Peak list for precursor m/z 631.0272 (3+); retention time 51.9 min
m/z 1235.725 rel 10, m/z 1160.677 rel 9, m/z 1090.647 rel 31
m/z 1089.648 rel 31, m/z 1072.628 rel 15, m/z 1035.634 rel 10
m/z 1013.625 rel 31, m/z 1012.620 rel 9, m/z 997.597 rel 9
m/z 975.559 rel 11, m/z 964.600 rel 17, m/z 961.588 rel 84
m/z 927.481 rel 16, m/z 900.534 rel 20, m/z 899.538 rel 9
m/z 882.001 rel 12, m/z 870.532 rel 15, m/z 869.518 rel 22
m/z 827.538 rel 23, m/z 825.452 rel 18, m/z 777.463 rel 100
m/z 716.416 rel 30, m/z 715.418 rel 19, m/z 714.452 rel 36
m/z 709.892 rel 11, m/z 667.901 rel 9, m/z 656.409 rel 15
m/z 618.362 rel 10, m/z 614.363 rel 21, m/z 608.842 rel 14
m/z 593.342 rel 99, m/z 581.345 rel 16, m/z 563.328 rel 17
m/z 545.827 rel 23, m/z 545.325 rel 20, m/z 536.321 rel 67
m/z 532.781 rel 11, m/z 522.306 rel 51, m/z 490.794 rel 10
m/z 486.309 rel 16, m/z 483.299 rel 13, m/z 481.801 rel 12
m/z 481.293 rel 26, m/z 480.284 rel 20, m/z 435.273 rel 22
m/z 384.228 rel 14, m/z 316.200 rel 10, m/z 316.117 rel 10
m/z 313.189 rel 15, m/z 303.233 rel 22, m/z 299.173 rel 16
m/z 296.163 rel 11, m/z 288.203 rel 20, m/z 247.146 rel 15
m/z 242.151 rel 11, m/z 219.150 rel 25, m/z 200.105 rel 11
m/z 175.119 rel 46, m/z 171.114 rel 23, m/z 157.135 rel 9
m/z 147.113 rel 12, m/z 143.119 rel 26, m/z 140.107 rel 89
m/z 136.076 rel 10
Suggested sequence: KLDEAVAEAHLGK[Propionyl]LNVK (confidence 0.40); or other (confidence 0.60)
What each peak is:
714.452: y6
827.538: y7
825.452: y15++
964.600: y8
927.481: b9
147.113: y1
882.001: y16++
709.892: b13++
532.781: b10++
1035.634: y9
1235.725: y11
618.362: y11++
667.901: y12++

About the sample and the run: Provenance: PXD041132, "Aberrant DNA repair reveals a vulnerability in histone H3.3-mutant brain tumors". Organism(s): Homo sapiens. Sample details: strain: U2OS; material: cells (histone gel bands from total extract). Peptides were produced with trypsin as the protease. MS/MS on Q Exactive HF, fragmentation by HCD.